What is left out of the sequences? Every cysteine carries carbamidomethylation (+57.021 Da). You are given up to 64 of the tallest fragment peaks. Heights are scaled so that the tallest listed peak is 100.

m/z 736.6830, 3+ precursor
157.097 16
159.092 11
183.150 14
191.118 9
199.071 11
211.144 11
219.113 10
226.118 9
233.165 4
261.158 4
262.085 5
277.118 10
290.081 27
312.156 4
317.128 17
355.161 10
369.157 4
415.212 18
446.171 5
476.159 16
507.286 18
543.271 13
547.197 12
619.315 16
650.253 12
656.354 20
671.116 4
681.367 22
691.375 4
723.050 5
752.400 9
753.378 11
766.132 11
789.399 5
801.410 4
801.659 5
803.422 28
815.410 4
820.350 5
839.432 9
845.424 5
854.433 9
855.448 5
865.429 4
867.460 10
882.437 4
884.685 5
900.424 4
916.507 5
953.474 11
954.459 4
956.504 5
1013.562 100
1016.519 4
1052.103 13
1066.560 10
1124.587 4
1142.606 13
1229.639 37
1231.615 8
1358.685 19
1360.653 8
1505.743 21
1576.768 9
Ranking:
#1 (+43.01)-ICEWAFESEPLFLQHMK (confidence 99%)
Modified residues: carbamylation on the N-terminus
Error: +4.2 ppm
Matched intensity: 65%
Cleavages seen: 14 of 16
Protein: Pogo transposable element with ZNF domain (POGZ, Q7Z3K3)
Species: Homo sapiens
Neutral mass: 2207.027 Da
Order not fixed by the main ion series: H15-K17
Fragment annotation:
- 157.097: b1
- 159.092: imm. W
- 183.150: int(PL-28)
- 191.118: int(AF-28)
- 211.144: int(PL)
- 219.113: int(AF)
- 233.165: int(LF-28)
- 261.158: int(LF)
- 262.085: int(CE-28)
- 277.118: int(FE)
- 290.081: int(CE)
- 317.128: b2
- 415.212: y3
- 446.171: b3
- 476.159: int(CEW)
- 507.286: y8(2+)
- 543.271: y4
- 547.197: int(CEWA)
- 656.354: y5
- 753.378: y12(2+)
- 803.422: y6
- 916.507: y7
- 1013.562: y8
- 1124.587: y9-18
- 1142.606: y9
- 1229.639: y10
- 1358.685: y11
- 1505.743: y12
- 1576.768: y13

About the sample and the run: The material is from Homo sapiens. Conditions of this sample: strain: U2OS; treatment: untreated; time: 0 h; extract: His10-SUMO-2 conjugate purification (denaturing). The protein sample was treated with trypsin for digestion. The method of fragmentation was HCD.